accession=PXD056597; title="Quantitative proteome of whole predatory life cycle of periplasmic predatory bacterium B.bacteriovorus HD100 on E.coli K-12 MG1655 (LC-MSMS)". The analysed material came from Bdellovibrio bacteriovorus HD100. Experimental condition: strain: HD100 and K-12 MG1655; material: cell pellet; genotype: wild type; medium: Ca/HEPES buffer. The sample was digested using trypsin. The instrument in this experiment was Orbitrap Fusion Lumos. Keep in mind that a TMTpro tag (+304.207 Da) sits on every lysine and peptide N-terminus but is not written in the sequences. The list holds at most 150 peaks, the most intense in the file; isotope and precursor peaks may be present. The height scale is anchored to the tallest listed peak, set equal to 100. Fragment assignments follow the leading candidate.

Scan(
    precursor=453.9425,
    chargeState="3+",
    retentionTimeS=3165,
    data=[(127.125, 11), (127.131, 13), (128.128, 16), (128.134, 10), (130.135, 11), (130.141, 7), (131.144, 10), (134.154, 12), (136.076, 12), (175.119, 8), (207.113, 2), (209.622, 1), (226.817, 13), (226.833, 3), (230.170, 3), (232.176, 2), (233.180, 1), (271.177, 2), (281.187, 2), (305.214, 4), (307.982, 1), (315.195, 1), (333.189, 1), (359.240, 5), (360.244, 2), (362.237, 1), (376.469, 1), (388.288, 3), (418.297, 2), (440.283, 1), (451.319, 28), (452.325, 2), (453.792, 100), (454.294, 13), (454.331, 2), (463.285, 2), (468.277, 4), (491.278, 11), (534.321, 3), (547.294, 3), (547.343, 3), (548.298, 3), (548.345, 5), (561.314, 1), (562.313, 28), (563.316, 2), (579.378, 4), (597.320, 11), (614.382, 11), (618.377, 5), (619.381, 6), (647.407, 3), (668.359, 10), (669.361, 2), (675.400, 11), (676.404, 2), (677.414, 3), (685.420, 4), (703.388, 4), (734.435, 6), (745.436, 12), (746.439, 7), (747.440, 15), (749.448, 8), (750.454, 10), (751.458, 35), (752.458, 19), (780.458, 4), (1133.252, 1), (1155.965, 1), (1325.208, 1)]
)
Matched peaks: 451.32 y1, 562.31 b3, 128.13 reporter ion, 127.13 reporter ion, 134.15 reporter ion, 136.08 Y immonium, 491.28 b2, 127.13 reporter ion, 675.40 b4, 614.38 y2, 130.14 reporter ion, 128.13 reporter ion, 131.14 reporter ion, 130.14 reporter ion, 305.21 intact tag, 685.42 y3, 534.32 a3, 647.41 a4, 676.40 b4 13C, 563.32 b3 13C, 463.29 a2, 452.33 y1 13C, 362.24 b1
Matches: {"GEALAYK": "firm, 98%"}
PTMs: only the fixed ones | Chemical formula: C50[13C]14H104N10[15N]4O17 | Theoretical neutral mass: 1358.8055 Da | Precursor error: +0.1 ppm | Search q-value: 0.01 | From protein: Type I restriction enzyme endonuclease subunit (hsdR, Q6MH63) | Residues: 601-607 | Taxon: Bdellovibrio bacteriovorus | Order not fixed by the main ion series: none